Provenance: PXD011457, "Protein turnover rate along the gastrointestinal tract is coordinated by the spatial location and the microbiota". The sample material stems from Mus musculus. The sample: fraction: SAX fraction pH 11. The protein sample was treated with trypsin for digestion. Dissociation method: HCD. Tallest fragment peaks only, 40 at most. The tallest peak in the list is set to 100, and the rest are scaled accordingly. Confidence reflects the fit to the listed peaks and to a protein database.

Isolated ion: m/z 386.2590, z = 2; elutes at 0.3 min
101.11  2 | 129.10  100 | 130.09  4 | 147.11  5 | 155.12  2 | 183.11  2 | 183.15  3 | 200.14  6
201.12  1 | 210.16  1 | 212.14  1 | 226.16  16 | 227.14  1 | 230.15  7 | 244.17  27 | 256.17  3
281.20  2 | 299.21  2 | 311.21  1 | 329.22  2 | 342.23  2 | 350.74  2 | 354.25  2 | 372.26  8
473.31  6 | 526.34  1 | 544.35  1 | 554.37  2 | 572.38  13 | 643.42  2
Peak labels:
| m/z | ion |
|---|---|
| 147.11 | y1 +K |
| 244.17 | y2 +P |
| 372.26 | y3 +K |
| 473.31 | y4 +T |
| 572.38 | y5 +V |
| 350.74 | y6^2 +K |
| 200.14 | b2 +AK |
| 299.21 | b3 +V |
| 129.10 | y1-18 |
| 130.09 | y1-17 |
| 226.16 | y2-18 |
| 227.14 | y2-17 |
| 354.25 | y3-18 |
| 554.37 | y5-18 |
| 342.23 | y6-17^2 |
| 183.11 | b2-17 |
| 281.20 | b3-18 |
| 256.17 | b5-17^2 |
| 311.21 | KVT-18 internal |
| 329.22 | KVT internal |
| 101.11 | K immonium |
Peptide: AKVTKPK [90%]
Formula: C35H66N10O9 | Mass error: +2.6 ppm | Share of listed intensity explained: 92% | Backbone bonds with an ion: 6 of 6 | Neutral mass: 770.503 Da | Order not fixed by the main ion series: none